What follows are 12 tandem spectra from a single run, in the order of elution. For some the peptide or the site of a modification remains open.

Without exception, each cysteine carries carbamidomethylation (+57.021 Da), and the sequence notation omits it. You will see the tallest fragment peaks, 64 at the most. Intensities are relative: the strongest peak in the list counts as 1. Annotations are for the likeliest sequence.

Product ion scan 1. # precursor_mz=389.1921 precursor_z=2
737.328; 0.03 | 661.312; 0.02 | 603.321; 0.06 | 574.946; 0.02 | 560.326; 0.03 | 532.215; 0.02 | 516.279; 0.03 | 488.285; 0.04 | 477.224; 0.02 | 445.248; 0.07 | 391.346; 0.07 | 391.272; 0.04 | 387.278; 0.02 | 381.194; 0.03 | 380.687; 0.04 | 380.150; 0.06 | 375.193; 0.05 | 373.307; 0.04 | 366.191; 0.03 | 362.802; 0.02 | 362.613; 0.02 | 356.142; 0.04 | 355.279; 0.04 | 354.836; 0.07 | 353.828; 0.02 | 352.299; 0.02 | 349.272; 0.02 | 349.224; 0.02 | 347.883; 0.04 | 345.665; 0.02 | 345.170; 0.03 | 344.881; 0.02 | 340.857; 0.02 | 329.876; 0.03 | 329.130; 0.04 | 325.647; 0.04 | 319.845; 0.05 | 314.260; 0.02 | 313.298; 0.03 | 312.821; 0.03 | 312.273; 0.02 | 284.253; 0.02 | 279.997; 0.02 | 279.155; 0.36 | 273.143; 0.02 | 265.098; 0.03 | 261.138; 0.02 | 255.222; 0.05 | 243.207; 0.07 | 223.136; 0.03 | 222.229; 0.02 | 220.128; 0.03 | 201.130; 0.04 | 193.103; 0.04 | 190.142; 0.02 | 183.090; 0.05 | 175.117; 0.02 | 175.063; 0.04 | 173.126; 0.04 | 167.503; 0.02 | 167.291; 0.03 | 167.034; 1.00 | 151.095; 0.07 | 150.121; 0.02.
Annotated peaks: 175.117: y1, 375.193: y3, 488.285: y4, 603.321: y5, 345.665: y6^2+, 532.215: b5
Assignment: SSDIEAR
ID confidence: 0.90
Elemental formula: C30H52N10O14; Taxon: Akkermansia muciniphila

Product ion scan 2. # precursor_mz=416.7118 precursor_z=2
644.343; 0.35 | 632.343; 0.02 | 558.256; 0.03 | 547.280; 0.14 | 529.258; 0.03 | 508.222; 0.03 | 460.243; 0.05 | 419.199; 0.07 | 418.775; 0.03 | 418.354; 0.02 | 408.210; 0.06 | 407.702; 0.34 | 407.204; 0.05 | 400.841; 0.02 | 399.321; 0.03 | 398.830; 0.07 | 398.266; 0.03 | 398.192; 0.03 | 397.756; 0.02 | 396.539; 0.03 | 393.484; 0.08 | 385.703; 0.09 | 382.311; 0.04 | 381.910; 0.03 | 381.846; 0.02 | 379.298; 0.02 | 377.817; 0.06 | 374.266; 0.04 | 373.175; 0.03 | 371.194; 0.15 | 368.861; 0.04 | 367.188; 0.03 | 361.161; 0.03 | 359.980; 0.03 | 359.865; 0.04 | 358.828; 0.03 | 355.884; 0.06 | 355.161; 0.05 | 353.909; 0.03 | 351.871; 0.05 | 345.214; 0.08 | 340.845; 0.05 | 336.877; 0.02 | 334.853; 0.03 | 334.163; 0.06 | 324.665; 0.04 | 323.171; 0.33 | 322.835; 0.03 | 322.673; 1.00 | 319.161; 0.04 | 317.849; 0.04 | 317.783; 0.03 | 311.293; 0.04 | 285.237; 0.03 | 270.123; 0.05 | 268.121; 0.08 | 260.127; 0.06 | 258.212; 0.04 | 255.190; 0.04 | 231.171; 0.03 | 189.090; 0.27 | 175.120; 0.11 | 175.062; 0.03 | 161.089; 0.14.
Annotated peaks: 175.120: y1, 460.243: y4, 547.280: y5, 644.343: y6, 322.673: y6^2+, 189.090: b2, 373.175: b4, 355.161: b4-H2O, 161.089: a2, 407.702: p-H2O^2+
Assignment: STPSDVAR
ID confidence: 0.80

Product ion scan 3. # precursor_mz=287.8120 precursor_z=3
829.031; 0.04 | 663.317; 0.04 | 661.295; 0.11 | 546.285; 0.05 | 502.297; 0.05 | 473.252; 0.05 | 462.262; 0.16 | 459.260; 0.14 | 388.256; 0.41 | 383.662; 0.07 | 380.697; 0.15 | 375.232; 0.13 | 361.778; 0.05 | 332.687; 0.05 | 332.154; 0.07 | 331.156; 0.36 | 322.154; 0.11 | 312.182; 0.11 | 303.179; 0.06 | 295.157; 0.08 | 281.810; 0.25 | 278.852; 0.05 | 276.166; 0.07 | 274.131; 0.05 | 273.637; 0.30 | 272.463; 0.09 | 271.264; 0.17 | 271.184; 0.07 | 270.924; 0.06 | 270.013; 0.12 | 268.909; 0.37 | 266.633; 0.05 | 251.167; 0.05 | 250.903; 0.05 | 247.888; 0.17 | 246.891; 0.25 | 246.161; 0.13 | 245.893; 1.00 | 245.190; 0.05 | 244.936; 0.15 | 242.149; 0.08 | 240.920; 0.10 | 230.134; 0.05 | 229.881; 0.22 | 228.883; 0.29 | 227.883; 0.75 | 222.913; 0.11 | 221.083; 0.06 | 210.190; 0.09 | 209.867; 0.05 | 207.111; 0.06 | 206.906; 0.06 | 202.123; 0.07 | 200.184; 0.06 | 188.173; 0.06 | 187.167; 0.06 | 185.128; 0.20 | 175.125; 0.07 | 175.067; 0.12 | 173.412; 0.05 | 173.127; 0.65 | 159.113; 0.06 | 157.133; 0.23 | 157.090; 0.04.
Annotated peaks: 312.182: y2, 546.285: y4, 273.637: y4^2+, 661.295: y5, 331.156: y5^2+, 380.697: y6^2+, 295.157: y2-NH3, 322.154: y5-H2O^2+, 173.127: a2, 281.810: p-H2O^3+
Assignment: TVDSFHR
ID confidence: 0.80

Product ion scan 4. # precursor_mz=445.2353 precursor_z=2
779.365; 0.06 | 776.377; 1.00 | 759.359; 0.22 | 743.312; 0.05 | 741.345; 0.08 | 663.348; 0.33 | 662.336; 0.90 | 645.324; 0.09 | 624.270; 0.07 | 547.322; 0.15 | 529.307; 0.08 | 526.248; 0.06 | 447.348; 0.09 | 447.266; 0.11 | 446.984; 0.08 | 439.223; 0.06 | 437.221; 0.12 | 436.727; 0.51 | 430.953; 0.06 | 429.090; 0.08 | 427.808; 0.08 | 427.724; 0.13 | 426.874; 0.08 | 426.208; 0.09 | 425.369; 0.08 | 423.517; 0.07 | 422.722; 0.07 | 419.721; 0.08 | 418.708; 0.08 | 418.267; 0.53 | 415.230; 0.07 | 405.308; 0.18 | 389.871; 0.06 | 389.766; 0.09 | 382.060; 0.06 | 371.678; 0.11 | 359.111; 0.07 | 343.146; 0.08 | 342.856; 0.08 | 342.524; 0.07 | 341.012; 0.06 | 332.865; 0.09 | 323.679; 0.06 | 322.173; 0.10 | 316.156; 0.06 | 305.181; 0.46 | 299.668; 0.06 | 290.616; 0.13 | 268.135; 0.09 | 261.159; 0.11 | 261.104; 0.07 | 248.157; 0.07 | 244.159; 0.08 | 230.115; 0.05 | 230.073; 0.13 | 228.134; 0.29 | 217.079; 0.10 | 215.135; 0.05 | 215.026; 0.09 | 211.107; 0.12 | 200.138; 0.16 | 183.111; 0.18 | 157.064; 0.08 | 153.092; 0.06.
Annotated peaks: 248.157: y2, 305.181: y3, 418.267: y4, 662.336: y6, 776.377: y7, 228.134: b2, 211.107: b2-NH3, 200.138: a2
Assignment: INDEIGTK
ID confidence: 0.98
Elemental formula: C37H64N10O15; Taxon: Akkermansia muciniphila

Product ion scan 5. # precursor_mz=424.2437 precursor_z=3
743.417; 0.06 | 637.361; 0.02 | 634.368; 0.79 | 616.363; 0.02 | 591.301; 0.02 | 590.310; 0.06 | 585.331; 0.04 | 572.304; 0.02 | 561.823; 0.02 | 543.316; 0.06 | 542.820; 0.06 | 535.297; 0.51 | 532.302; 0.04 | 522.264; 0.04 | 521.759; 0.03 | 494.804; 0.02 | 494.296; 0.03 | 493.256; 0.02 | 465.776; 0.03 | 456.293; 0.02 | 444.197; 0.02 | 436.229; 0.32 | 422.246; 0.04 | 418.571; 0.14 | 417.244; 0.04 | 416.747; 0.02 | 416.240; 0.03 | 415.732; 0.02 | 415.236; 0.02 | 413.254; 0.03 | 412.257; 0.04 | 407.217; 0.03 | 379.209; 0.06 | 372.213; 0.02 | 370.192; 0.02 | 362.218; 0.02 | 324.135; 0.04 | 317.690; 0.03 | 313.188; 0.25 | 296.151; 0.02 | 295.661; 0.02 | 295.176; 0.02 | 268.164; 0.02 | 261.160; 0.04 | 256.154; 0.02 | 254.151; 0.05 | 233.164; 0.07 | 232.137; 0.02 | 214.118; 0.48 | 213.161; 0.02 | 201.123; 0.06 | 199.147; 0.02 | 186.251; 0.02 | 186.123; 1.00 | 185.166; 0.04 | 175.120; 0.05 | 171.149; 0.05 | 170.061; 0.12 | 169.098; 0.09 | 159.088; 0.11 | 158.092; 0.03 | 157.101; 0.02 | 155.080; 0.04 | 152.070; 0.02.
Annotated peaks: 436.229: y4, 493.256: y5, 590.310: y6, 295.661: y6^2+, 465.776: y9^2+, 494.296: y10^2+, 542.820: y11^2+, 572.304: y6-H2O, 535.297: b5-H2O, 418.571: p-NH3^3+, 159.088: immonium W
Assignment: WPGVIKPGTTSK
ID confidence: 0.90
Elemental formula: C59H95N15O16; Taxon: Akkermansia muciniphila

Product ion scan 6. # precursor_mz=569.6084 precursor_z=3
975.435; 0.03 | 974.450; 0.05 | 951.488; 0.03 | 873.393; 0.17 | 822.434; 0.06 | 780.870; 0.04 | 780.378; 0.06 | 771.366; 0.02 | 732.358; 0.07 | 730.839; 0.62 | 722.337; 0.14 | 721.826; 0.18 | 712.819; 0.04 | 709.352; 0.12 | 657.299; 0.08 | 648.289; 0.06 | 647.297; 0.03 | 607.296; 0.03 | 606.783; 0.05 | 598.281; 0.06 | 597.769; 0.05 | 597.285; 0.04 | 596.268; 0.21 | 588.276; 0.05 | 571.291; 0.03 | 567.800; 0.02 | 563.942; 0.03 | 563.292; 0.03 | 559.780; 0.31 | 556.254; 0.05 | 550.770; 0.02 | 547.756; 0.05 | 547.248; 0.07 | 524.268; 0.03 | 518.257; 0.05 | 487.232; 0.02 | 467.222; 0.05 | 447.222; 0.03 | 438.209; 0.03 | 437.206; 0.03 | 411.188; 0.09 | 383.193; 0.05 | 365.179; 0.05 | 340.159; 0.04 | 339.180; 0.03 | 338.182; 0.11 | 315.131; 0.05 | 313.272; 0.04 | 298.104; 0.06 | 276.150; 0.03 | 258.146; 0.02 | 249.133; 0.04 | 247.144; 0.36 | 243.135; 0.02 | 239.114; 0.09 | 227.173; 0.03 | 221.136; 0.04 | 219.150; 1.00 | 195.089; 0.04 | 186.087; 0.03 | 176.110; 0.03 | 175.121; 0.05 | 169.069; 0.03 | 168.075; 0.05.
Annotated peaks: 276.150: y2, 447.222: y4, 518.257: y5, 647.297: y6, 873.393: y8, 437.206: y8^2+, 974.450: y9, 556.254: y10^2+, 606.783: y11^2+, 657.299: y12^2+, 730.839: y13^2+, 780.378: y14^2+, 247.144: b2, 258.146: y2-H2O, 547.248: y10-H2O^2+, 597.769: y11-H2O^2+, 648.289: y12-H2O^2+, 721.826: y13-H2O^2+, 722.337: y13-NH3^2+, 771.366: y14-H2O^2+, 219.150: a2, 239.114: internal TH, 340.159: internal TTH, 487.232: internal FTTH
Assignment: FVFTTHTPEEAGNEK
ID confidence: 0.99
Elemental formula: C76H111N19O26; Taxon: Akkermansia muciniphila

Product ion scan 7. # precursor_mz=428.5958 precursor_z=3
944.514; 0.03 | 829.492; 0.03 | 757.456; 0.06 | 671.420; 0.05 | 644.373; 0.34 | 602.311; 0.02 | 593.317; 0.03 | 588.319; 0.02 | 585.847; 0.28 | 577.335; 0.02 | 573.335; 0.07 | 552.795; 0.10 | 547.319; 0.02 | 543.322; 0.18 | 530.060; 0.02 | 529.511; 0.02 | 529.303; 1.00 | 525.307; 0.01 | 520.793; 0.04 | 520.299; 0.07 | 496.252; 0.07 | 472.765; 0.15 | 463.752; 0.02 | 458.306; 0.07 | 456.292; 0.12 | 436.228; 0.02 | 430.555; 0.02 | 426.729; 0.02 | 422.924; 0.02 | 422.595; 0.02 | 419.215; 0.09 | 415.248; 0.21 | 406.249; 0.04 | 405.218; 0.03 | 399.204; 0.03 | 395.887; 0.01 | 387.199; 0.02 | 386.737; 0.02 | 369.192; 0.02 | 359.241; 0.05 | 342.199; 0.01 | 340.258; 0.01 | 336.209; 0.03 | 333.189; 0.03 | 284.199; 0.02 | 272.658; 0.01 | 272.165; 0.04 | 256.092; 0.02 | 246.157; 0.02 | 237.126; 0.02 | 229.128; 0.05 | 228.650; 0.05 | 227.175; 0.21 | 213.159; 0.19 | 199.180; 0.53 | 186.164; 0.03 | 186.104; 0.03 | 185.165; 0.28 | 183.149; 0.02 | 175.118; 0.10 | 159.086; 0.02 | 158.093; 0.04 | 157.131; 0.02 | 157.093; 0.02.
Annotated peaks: 175.118: y1, 246.157: y2, 359.241: y3, 456.292: y4, 228.650: y4^2+, 543.322: y5, 272.165: y5^2+, 671.420: y6, 336.209: y6^2+, 386.737: y7^2+, 829.492: y8, 415.248: y8^2+, 944.514: y9, 472.765: y9^2+, 529.303: y10^2+, 585.847: y11^2+, 227.175: b2, 340.258: b3, 158.093: y1-NH3, 229.128: y2-NH3, 525.307: y5-H2O, 463.752: y9-H2O^2+, 520.299: y10-H2O^2+, 520.793: y10-NH3^2+, 577.335: y11-NH3^2+, 199.180: a2, 422.595: p-H2O^3+, 342.199: internal LLD
Assignment: LLLDGTKSPIAR
ID confidence: 0.99
Elemental formula: C57H102N16O17; Taxon: Akkermansia muciniphila

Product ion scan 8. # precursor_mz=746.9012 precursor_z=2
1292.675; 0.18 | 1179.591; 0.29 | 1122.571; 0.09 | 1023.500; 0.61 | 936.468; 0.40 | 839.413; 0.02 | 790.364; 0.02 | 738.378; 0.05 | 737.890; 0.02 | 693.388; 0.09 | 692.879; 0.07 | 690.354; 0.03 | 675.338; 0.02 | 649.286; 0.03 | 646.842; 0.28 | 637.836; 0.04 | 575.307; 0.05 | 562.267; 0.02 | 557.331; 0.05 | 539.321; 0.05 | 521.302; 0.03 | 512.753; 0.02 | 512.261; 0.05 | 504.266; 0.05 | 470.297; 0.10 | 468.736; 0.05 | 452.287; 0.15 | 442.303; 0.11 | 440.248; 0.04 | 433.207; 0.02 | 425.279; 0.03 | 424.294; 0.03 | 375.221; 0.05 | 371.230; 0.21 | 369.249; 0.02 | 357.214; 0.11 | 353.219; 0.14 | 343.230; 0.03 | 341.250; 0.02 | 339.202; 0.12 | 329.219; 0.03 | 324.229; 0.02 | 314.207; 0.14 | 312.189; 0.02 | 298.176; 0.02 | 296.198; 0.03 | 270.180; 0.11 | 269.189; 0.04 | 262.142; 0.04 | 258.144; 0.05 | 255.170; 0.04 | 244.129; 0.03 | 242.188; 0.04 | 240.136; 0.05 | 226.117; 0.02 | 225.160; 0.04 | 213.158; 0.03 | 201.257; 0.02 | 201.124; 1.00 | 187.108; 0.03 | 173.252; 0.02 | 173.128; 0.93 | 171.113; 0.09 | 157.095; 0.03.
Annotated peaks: 262.142: y2, 375.221: y3, 504.266: y4, 575.307: y5, 839.413: y7, 936.468: y8, 468.736: y8^2+, 1023.500: y9, 512.261: y9^2+, 1122.571: y10, 1179.591: y11, 1292.675: y12, 646.842: y12^2+, 201.124: b2, 314.207: b3, 371.230: b4, 470.297: b5, 557.331: b6, 244.129: y2-H2O, 357.214: y3-H2O, 637.836: y12-H2O^2+, 296.198: b3-H2O, 353.219: b4-H2O, 452.287: b5-H2O, 539.321: b6-H2O, 173.128: a2, 442.303: a5, 737.890: p-H2O^2+, 171.113: internal LG, 187.108: internal VS, 213.158: internal VL, 270.180: internal VLG, 369.249: internal VLGV, 433.207: internal PTYA, 675.338: internal PTYAEL
Assignment: TVLGVSPTYAELDK
ID confidence: 0.99
Elemental formula: C67H109N15O23; Taxon: Akkermansia muciniphila

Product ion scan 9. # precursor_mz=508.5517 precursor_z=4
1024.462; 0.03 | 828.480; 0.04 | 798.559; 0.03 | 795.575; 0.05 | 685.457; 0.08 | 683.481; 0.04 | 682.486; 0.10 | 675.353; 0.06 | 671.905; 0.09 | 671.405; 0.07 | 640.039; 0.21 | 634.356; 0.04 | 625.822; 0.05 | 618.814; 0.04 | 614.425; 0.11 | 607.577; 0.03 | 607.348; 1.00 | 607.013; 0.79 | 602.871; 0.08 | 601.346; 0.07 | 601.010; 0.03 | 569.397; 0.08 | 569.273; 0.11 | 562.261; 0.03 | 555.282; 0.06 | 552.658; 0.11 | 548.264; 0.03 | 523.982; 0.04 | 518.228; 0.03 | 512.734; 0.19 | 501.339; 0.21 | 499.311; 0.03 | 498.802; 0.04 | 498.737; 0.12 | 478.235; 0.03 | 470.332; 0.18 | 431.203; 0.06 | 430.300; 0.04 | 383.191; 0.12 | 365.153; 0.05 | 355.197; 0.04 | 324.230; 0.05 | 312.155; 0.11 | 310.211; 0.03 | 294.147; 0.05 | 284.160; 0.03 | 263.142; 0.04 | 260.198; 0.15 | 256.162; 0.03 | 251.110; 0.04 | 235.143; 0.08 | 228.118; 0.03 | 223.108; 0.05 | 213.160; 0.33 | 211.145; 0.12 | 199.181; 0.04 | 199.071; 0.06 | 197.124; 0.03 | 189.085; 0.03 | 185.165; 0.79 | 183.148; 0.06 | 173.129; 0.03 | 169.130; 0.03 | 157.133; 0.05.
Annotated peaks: 260.198: y2, 470.332: y4, 569.397: y5, 682.486: y6, 795.575: y7, 602.871: y12^2+, 671.405: y13^2+, 828.480: y16^2+, 552.658: y16^3+, 607.013: y17^3+, 640.039: y18^3+, 213.160: b2, 618.814: b12^2+, 675.353: b13^2+, 185.165: a2, 183.148: internal PL-CO, 211.145: internal PL, 310.211: internal IVP, 324.230: internal PLL, 607.348: y17^3+ 13C, 671.905: y13^2+ 13C
Assignment: IVYSNLHGTGGHIIVPLLK
ID confidence: 0.99
Elemental formula: C95H155N25O24; Taxon: Akkermansia muciniphila

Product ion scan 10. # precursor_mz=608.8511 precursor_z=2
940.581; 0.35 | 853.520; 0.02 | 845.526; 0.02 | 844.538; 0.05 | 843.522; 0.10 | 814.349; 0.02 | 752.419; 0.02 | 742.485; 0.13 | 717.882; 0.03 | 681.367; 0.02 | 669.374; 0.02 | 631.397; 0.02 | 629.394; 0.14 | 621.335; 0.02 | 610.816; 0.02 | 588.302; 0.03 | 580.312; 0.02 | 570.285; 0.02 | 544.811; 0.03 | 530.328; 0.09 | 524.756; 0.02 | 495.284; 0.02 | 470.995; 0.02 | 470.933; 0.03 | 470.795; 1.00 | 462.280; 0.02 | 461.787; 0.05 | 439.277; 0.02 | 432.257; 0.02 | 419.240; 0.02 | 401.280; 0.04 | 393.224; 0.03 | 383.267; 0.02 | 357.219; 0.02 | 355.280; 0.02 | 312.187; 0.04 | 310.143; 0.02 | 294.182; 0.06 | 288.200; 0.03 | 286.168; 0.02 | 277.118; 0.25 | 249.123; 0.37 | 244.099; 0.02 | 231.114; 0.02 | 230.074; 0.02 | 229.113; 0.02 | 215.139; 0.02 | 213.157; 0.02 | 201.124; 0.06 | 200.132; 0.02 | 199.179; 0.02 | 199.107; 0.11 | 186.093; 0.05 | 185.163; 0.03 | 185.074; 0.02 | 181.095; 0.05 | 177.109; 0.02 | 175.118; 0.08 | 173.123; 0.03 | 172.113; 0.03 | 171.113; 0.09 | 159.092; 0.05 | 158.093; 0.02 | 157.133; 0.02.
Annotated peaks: 175.118: y1, 288.200: y2, 401.280: y3, 530.328: y4, 629.394: y5, 742.485: y6, 843.522: y7, 940.581: y8, 470.795: y8^2+, 277.118: b2, 588.302: b5, 158.093: y1-NH3, 461.787: y8-H2O^2+, 462.280: y8-NH3^2+, 570.285: b5-H2O, 669.374: b6-H2O, 249.123: a2, 171.113: internal PT-CO, 181.095: internal PT-H2O, 185.163: internal LV-CO, 199.107: internal PT, 213.157: internal LV, 215.139: internal TL
Assignment: FEPTLVELLR
ID confidence: 0.99
Elemental formula: C57H93N13O16; Taxon: Akkermansia muciniphila

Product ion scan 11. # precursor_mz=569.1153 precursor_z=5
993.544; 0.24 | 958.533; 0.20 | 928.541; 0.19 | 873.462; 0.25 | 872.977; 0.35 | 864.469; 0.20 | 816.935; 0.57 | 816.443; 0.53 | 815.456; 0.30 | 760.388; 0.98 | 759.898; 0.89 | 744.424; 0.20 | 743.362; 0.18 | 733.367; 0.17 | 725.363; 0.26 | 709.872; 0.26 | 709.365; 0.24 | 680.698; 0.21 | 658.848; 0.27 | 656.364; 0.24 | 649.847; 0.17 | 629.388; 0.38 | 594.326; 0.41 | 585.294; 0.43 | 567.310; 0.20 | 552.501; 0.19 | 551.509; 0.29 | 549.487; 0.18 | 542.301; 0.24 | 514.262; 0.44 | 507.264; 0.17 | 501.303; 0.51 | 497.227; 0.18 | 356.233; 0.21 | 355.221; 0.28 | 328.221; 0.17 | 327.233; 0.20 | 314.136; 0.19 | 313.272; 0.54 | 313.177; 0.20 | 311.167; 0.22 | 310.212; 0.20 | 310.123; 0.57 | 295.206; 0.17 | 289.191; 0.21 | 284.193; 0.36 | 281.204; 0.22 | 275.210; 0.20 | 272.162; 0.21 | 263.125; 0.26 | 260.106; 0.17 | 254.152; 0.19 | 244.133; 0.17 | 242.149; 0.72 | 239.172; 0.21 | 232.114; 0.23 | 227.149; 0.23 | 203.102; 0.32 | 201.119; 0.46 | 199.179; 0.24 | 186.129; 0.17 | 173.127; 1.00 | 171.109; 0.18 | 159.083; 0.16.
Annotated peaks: 275.210: y2, 501.303: y4, 629.388: y5, 744.424: y6, 815.456: y7, 928.541: y8, 594.326: y10^2+, 658.848: y11^2+, 709.365: y12^2+, 759.898: y13^2+, 816.443: y14^2+, 872.977: y15^2+, 993.544: y18^2+, 272.162: b3, 514.262: b5, 585.294: b6, 743.362: b8, 242.149: y4-H2O^2+, 649.847: y11-H2O^2+, 864.469: y15-NH3^2+, 254.152: b3-H2O, 497.227: b5-NH3, 725.363: b8-H2O, 310.212: internal LLT-H2O, 328.221: internal LLT, 709.872: y12^2+ 13C
Assignment: SALQNAASIAGLLLTTECVIADKPEKK
ID confidence: 0.99
Elemental formula: C123H213N33O41S; Taxon: Akkermansia muciniphila

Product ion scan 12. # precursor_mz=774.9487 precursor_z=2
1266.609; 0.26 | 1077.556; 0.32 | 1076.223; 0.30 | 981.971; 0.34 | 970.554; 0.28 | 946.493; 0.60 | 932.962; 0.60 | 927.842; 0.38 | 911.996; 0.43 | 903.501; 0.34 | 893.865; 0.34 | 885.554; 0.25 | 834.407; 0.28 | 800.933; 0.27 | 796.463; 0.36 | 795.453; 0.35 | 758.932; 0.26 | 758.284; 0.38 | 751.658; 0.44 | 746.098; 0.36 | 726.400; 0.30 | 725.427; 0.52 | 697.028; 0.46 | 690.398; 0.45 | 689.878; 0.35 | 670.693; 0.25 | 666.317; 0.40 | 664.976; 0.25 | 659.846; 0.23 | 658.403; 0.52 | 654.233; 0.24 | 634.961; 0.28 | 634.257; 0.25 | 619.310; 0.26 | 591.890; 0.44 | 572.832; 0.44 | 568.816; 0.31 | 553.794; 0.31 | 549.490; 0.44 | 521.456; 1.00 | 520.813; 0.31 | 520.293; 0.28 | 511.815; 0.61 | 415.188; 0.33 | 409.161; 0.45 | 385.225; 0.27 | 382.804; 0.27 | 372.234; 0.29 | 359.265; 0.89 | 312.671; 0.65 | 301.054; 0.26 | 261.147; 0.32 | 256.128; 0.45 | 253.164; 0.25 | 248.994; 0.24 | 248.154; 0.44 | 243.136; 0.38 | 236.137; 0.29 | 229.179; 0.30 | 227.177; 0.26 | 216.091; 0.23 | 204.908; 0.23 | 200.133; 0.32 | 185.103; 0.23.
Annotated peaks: 658.403: y5, 795.453: y6, 725.427: y12^2+, 1077.556: b9
Assignment: VAIEDLLHWLIAR
ID confidence: 0.90
Elemental formula: C73H117N19O18; Taxon: Akkermansia muciniphila

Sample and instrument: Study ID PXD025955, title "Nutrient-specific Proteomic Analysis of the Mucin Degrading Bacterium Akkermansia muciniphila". The sample was taken from Akkermansia muciniphila ATCC BAA-835. The study builds a proteomic database of the mucin-degrading gut bacterium Akkermansia muciniphila ATCC BAA-835 grown in different nutrient conditions, from defined to complex media. Whole-cell proteomes were compared across growth media to describe energy metabolism, fermentation and mucin-degrading enzymes. Conditions of this sample: strain: ATCC BAA-835; material: whole cells. Proteins were subjected to digestion with trypsin.